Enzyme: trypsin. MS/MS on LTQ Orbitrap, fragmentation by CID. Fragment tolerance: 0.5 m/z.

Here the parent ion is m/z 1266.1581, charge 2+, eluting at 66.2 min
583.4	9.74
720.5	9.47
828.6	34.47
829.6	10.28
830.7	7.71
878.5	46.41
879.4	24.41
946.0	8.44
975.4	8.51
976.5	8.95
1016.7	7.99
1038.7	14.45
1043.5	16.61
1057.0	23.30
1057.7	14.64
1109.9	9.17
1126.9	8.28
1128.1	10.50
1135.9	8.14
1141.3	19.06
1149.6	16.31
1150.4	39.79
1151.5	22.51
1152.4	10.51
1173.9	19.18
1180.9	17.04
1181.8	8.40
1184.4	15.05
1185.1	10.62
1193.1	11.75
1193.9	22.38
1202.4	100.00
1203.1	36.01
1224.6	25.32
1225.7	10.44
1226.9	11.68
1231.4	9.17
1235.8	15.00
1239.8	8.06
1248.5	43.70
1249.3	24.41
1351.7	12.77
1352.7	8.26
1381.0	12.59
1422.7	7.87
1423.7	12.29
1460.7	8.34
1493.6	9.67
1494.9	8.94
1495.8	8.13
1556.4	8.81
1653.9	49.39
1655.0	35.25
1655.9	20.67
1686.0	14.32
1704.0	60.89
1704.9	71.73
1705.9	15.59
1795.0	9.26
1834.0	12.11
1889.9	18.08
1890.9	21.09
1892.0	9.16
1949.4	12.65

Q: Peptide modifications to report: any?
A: Modifications to report: none.

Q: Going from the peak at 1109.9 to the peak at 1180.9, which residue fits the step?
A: The residue mass of alanine (A) is 71.0, which matches the gap of 71.0.

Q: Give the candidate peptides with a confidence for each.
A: KGPLVFGEPIAASLGTDGTHYWSK
Match confidence: good, 90%

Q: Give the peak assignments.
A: 583.4 is y4, 720.5 is y5 +H, 878.5 is y7 +GT, 1351.7 is y12, 1422.7 is y13 +A, 1493.6 is y14 +A, 1704.0 is y16 +PI, 1889.9 is y18 +GE, 1173.9 is y22(2+), 1202.4 is y23(2+) +G, 828.6 is b8, 1038.7 is b10 +PI, 1109.9 is b11 +A, 1180.9 is b12 +A, 1381.0 is b14 +SL, 1653.9 is b17 +GTD, 976.5 is y8-NH3, 1686.0 is y16-H2O, 1795.0 is b19-NH3, 975.4 is y8-H2O or b20(2+), 829.6 is b8 M+1, 879.4 is y7 M+1, 1181.8 is b12 M+1, 1352.7 is y12 M+1, 1655.0 is b17 M+1, 1704.9 is y16 M+1, 1890.9 is y18 M+1

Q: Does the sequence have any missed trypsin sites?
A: Missed sites: 1, after K1.